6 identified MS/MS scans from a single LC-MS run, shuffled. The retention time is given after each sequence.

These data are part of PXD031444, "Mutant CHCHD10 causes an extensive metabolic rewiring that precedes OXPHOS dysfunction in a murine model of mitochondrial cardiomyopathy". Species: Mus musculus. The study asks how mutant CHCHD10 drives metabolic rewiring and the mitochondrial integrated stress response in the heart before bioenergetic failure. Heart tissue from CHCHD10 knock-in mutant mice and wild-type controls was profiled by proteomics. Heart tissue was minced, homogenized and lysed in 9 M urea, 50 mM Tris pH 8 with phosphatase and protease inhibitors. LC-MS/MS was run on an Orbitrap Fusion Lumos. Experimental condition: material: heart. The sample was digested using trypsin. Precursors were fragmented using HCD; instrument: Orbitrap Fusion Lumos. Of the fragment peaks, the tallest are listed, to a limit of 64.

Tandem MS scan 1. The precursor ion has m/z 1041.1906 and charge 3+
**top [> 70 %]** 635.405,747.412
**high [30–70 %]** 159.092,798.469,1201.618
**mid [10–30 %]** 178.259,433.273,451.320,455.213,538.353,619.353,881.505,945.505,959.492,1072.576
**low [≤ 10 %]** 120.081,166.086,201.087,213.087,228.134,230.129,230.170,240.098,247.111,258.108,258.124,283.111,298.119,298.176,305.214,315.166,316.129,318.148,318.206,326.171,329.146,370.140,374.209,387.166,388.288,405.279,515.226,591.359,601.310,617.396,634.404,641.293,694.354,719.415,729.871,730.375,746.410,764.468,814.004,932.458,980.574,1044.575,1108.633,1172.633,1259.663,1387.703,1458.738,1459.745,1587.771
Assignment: (+304.21)-QWQPDIEWAEQFSGAVM(+15.99)YPSK(+304.21)
Confidence: high, 99%
Close rivals: -
Marked peaks: imm F at 120.081; imm W at 159.092; AE internal at 201.087; PD internal at 213.087; GAV internal at 228.134; WA-CO internal at 230.129; EQ-H2O internal at 240.098; VM(+15.99) internal at 247.111; EQ internal at 258.108; WA internal at 258.124; EW-H2O internal at 298.119; tag ion at 305.214; SGAV internal at 315.166; EW internal at 316.129; AVM(+15.99) internal at 318.148; y3^2 at 318.206; PDI internal at 326.171; AEQ internal at 329.146; EWA internal at 387.166; a1 at 405.279; b1 at 433.273; y1 at 451.320; PDIE internal at 455.213; WAEQ internal at 515.226; y2 at 538.353; a2 at 591.359; y3-H2O at 617.396; b2 at 619.353; y3 at 635.405; PDIEW internal at 641.293; a3 at 719.415; b3 at 747.412; y4 at 798.469; y5-CH4SO at 881.505; y5 at 945.505; b5 at 959.492; y6-CH4SO at 980.574; y6 at 1044.575; b6 at 1072.576; y8-CH4SO at 1108.633; y8 at 1172.633; b7 at 1201.618; y9 at 1259.663; b8 at 1387.703; b9 at 1458.738; b9 M+1 at 1459.745; b10 at 1587.771
RT (min): 101.1

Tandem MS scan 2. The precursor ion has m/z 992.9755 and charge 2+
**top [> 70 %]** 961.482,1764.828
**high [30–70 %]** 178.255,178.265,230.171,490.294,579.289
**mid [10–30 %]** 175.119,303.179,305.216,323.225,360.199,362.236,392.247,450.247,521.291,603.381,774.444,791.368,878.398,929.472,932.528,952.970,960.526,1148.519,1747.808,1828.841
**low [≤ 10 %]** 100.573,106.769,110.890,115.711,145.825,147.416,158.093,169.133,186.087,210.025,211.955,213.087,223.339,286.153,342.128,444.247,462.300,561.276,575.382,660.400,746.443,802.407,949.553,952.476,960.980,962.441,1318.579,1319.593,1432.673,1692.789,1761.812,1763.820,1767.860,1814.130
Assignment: (+304.21)-GQLGNWM(+15.99)SPDEFQR
Confidence: fairly high, 90%
Close rivals: -
Marked peaks: y1-NH3 at 158.093; y1 at 175.119; y2-NH3 at 286.153; y2 at 303.179; tag ion at 305.216; PDE internal at 342.128; b1 at 362.236; y3 at 450.247; a2 at 462.300; b2 at 490.294; y4-H2O at 561.276; a3 at 575.382; y4 at 579.289; b3 at 603.381; b4 at 660.400; a5 at 746.443; b5 at 774.444; y6 at 791.368; y7 at 878.398; a6 at 932.528; b6 at 960.526; p-CH4SO^2 at 960.980; y11-CH4SO at 1318.579; y11-CH4SO M+1 at 1319.593
RT (min): 56.5

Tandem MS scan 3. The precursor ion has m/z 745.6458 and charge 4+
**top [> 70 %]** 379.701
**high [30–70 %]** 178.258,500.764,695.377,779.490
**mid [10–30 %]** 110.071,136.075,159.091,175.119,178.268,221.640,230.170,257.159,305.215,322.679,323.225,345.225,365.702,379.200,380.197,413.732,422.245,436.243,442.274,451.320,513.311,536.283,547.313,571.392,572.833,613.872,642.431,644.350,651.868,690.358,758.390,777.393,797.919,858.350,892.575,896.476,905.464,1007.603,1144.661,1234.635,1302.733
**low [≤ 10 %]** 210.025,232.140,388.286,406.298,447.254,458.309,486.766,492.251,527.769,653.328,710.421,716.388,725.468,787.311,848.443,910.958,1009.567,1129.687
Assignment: (+304.21)-HAMNLEAVNTYEGTHDIHALILGR
Confidence: high, 99%
Close rivals: -
Marked peaks: imm H at 110.071; imm Y at 136.075; y1 at 175.119; b1^2 at 221.640; y2 at 232.140; b2^2 at 257.159; tag ion at 305.215; b3^2 at 322.679; y3 at 345.225; b4^2 at 379.701; b5^2 at 436.243; b1 at 442.274; y4 at 458.309; b6-NH3^2 at 492.251; b6^2 at 500.764; b2 at 513.311; b7-NH3^2 at 527.769; b7^2 at 536.283; y5 at 571.392; y10^2 at 572.833; y6 at 642.431; b3 at 644.350; y12^2 at 651.868; y13^2 at 716.388; b4 at 758.390; y7 at 779.490; y14^2 at 797.919; y15^2 at 848.443; y8 at 892.575; y16^2 at 905.464; y9 at 1007.603; y10 at 1144.661; y12 at 1302.733
RT (min): 66.9

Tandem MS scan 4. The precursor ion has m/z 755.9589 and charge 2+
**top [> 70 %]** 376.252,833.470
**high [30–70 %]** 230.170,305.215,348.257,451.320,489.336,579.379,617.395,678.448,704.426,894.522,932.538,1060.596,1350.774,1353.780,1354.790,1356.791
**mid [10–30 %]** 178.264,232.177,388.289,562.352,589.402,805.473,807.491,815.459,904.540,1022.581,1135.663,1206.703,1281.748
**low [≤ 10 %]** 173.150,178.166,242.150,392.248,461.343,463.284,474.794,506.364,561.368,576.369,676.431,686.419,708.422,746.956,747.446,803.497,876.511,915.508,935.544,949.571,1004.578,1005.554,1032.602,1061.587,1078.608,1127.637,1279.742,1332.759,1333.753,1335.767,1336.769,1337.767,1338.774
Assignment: (+304.21)-ALQSEVQK(+304.21)
Confidence: high, 99%
Close rivals: -
Marked peaks: LQ internal at 242.150; tag ion at 305.215; a1 at 348.257; b1 at 376.252; y1 at 451.320; a2 at 461.343; b2 at 489.336; y2-H2O at 561.368; y2-NH3 at 562.352; y2 at 579.379; a3 at 589.402; b3 at 617.395; a4 at 676.431; y3 at 678.448; b4-H2O at 686.419; b4 at 704.426; p-H2O^2 at 746.956; p-NH3^2 at 747.446; a5 at 805.473; y4 at 807.491; b5-H2O at 815.459; b5 at 833.470; y5-H2O at 876.511; y5 at 894.522; a6 at 904.540; b6-NH3 at 915.508; b6 at 932.538; y6-H2O at 1004.578; y6-NH3 at 1005.554; y6 at 1022.581; a7 at 1032.602; b7 at 1060.596; y7 at 1135.663
RT (min): 36.2

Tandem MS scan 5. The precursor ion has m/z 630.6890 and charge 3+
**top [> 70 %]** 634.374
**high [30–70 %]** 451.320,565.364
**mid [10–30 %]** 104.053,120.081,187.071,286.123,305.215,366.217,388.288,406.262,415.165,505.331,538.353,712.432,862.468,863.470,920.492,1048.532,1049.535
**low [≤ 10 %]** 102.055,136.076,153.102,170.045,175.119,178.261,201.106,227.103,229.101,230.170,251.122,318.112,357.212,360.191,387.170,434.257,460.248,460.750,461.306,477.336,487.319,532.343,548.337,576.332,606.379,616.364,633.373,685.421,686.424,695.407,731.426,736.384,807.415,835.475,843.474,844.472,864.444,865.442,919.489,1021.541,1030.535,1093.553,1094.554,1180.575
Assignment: (+304.21)-ESNTAGIDIFSK(+304.21)
Confidence: high, 99%
Close rivals: -
Marked peaks: imm E at 102.055; imm F at 120.081; tag ion at 305.215; a1 at 406.262; b1 at 434.257; y1 at 451.320; y2 at 538.353; y3 at 685.421; b4 at 736.384; b5 at 807.415; b6 at 864.444; b6 M+1 at 865.442
Apparently also in the isolation window: (+304.21)-TVEPMGEMFNK(+304.21) (3+), giving b2 at 505.331; y2 at 565.364; b3 at 634.374; y3 at 712.432; b4 at 731.426; y4 at 843.474; b5 at 862.468; b6 at 919.489; b7 at 1048.532
RT (min): 67.9

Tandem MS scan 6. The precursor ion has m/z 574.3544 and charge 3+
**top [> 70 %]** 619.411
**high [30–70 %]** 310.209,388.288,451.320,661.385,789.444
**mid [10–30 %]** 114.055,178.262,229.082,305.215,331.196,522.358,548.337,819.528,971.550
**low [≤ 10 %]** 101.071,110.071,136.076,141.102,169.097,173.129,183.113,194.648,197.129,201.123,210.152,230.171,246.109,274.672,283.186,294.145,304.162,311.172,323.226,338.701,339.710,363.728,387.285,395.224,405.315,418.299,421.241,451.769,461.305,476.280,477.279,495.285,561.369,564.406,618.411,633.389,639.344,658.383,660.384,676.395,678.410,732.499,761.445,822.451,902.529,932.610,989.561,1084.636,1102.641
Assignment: (+42.01)-ADK(+304.21)QISLPAK(+304.21)
Confidence: high, 99%
Close rivals: -
Marked peaks: imm Q at 101.071; b1 at 114.055; PA-CO internal at 141.102; PA internal at 169.097; IS-CO internal at 173.129; IS-H2O internal at 183.113; IS internal at 201.123; b2 at 229.082; tag ion at 305.215; y3^2 at 310.209; b3^2 at 331.196; b4^2 at 395.224; y1 at 451.320; b5^2 at 451.769; b6^2 at 495.285; y2 at 522.358; DK(+304.21) internal at 548.337; K(+304.21)Q internal at 561.369; y3 at 619.411; a3 at 633.389; b3 at 661.385; DK(+304.21)Q internal at 676.395; y4 at 732.499; a4 at 761.445; b4 at 789.444; y5 at 819.528; b5 at 902.529; y6 at 932.610; b6-H2O at 971.550; b6 at 989.561; b7-H2O at 1084.636; b7 at 1102.641
RT (min): 54.6